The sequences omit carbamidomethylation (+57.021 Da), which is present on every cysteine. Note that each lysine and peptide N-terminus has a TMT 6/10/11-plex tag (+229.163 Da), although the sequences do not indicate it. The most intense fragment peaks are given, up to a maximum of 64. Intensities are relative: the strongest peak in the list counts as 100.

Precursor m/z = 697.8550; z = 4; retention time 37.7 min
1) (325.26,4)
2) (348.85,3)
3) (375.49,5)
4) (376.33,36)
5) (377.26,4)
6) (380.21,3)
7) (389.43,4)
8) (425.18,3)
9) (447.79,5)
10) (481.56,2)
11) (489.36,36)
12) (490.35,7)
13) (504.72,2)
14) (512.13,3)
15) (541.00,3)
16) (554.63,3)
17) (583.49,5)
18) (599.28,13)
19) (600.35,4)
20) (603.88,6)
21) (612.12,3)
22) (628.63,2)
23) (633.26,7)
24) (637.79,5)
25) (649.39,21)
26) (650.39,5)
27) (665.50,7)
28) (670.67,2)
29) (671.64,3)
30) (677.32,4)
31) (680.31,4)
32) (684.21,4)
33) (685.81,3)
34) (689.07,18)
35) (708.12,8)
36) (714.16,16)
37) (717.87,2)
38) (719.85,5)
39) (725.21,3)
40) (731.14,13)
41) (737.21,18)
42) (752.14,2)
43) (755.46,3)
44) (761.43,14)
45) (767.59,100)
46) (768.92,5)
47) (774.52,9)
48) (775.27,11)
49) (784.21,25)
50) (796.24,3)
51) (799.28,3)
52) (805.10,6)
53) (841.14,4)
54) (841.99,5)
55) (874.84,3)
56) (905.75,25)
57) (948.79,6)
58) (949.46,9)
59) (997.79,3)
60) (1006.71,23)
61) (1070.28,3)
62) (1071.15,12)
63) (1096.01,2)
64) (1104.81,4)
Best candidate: AAAGVPVVEGYHGEDQSDQCLK, probability 99%
PTMs: only the fixed ones; Elemental formula: C114[13C]8H192N30[15N]2O40S; Theoretical neutral mass: 2787.3903 Da; Error: +0.2 ppm; Intensity explained: 51%; Cleavages seen: 8 of 21; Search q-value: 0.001; From protein: Methylcrotonoyl-CoA carboxylase subunit alpha, mitochondrial (MCCC1, Q96RQ3); Protein positions: 171-192; Cleavage: one end was not made by the enzyme; Residues whose order the peaks leave open: A1-V5, P6-E14, D15-Q16
Peaks accounted for:
- 376.33: y1
- 489.36: y2
- 649.39: y3
- 599.28: b5
- 784.21: b14++
- 905.75: b16++
- 949.46: b17++
- 1006.71: b18++
- 767.59: a7 or b20+++
- 377.26: y1 M+1
- 600.35: b5 M+1
- 650.39: y3 M+1

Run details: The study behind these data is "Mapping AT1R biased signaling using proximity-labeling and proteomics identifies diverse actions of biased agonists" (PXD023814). The sample is from Homo sapiens. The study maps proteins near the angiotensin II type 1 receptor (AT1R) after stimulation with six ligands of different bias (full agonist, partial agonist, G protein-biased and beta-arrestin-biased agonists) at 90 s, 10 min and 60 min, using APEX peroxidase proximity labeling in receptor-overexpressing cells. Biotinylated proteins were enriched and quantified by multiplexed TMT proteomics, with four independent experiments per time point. Conditions of this sample: material: cells (streptavidin-enriched proximity-labeled proteins); genotype: doxycycline-inducible AT1R-APEX overexpression; extract: biotin-streptavidin enrichment; method: TMT multiplexed labeling, Orbitrap. The enzyme used for digestion was trypsin. Fragment ions were generated by CID. Fragment masses are of low resolution, good to about 0.5 m/z.